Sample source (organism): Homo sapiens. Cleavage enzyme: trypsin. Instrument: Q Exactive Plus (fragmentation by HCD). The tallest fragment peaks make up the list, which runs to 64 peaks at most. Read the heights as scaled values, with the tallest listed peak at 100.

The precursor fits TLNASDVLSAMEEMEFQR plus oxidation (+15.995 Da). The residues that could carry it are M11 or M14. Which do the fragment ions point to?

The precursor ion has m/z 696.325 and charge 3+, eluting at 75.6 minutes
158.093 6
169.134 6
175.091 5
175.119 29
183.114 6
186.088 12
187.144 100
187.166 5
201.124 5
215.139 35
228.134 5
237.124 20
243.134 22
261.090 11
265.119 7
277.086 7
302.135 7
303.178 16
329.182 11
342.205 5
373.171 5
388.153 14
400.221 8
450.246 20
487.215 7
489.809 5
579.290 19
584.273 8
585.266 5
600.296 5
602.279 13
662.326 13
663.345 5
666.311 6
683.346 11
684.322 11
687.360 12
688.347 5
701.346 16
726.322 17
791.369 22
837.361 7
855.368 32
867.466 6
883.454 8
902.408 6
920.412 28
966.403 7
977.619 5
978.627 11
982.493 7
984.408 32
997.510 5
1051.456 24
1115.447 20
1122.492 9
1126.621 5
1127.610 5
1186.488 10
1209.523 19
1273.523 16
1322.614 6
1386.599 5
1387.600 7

Ion(s) y(5) at 726.322, y(6) at 855.368 and y(7) at 984.408: match for M14, no match for M11. The modification resides on M14; written in full, TLNASDVLSAMEEM[+15.9949]EFQR.

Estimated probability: 0.90
Peaks accounted for: 158.093 = y(1)-NH3; 175.119 = y(1); 183.114 = int LS-H2O; 186.088 = int NA; 187.144 = a(2); 201.124 = int LS; 215.139 = b(2); 228.134 = int LN; 261.090 = int ME; 277.086 = int EM[+15.9949]; 302.135 = int SDV; 303.178 = y(2); 329.182 = b(3); 373.171 = int ASDV; 400.221 = b(4); 450.246 = y(3); 579.290 = y(4); 584.273 = b(6)-H2O; 602.279 = b(6); 662.326 = y(5)-CH4SO; 684.322 = b(7)-NH3; 701.346 = b(7); 726.322 = y(5); 791.369 = y(6)-CH4SO; 837.361 = y(6)-H2O; 855.368 = y(6); 883.454 = b(9)-H2O; 920.412 = y(7)-CH4SO; 966.403 = y(7)-H2O; 984.408 = y(7); 1051.456 = y(8)-CH4SO; 1115.447 = y(8); 1122.492 = y(9)-CH4SO; 1186.488 = y(9); 1209.523 = y(10)-CH4SO; 1273.523 = y(10); 1322.614 = y(11)-CH4SO; 1386.599 = y(11); 1387.600 = y(11) 13C